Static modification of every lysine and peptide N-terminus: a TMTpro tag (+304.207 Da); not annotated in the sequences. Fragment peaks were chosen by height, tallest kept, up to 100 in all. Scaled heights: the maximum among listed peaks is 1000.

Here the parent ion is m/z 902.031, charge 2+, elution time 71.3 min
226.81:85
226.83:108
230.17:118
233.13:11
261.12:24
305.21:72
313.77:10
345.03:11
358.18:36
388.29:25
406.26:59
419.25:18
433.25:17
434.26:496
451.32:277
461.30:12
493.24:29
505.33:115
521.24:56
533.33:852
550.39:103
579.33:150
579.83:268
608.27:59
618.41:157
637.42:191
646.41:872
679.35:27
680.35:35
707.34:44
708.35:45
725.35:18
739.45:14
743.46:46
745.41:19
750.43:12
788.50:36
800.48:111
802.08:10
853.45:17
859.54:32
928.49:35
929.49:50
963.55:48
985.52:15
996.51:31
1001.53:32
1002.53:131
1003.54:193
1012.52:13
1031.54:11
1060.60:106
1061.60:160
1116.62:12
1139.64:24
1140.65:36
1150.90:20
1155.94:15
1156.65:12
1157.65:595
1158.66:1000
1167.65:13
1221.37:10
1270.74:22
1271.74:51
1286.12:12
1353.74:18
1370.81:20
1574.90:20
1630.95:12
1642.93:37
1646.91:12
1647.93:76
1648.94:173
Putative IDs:
1. EVIPPYYSVK [secure, 99%]
Theoretical neutral mass: 1802.0475 Da | Share of listed intensity explained: 59% | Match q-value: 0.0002 | Neutral mass: 1802.047 Da | Stretches of unproven order: none
Peak labels: 646.41 = b3 | 533.33 = b2 | 1157.65 = y7 | 434.26 = b1 | 451.32 = y1 | 637.42 = y3 | 618.41 = a3 | 579.33 = y7++ | 505.33 = a2 | 800.48 = y4 | 1060.60 = y6 | 550.39 = y2 | 305.21 = whole tag | 608.27 = internal PPYYS | 406.26 = a1 | 521.24 = internal PPYY | 963.55 = y5 | 743.46 = b4 | 707.34 = internal PPYYSV | 358.18 = internal PPY | 261.12 = internal PY | 1139.64 = y7-H2O | 1270.74 = y8 | 233.13 = internal PY-CO

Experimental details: Digest: trypsin. Instrument: Orbitrap Fusion Lumos.